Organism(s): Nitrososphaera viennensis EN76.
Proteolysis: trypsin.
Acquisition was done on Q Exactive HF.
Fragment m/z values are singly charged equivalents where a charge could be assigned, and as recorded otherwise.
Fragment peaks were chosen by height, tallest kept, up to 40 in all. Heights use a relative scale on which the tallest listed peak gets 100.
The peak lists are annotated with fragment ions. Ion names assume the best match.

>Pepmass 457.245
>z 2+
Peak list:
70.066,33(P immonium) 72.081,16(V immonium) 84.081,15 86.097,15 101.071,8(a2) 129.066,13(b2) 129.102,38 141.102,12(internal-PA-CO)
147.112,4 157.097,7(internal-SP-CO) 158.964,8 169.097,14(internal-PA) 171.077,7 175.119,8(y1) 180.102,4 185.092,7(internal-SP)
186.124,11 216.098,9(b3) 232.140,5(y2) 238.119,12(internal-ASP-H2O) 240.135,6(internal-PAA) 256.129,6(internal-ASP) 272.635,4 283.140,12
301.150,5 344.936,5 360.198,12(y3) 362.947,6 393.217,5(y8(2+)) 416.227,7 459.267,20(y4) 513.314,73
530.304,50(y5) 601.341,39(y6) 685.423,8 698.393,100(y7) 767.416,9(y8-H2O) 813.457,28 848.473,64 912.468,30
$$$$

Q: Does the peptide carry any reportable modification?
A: No, none to report.

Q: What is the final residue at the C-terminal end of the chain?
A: Arginine (R)

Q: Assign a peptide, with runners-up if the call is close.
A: GASPAAVQGR
Reliability: secure, 99%
Close rivals: none in contention

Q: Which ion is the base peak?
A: The signal at m/z 698.393 is annotated y7: the last 7 residues (PAAVQGR), charge 1+.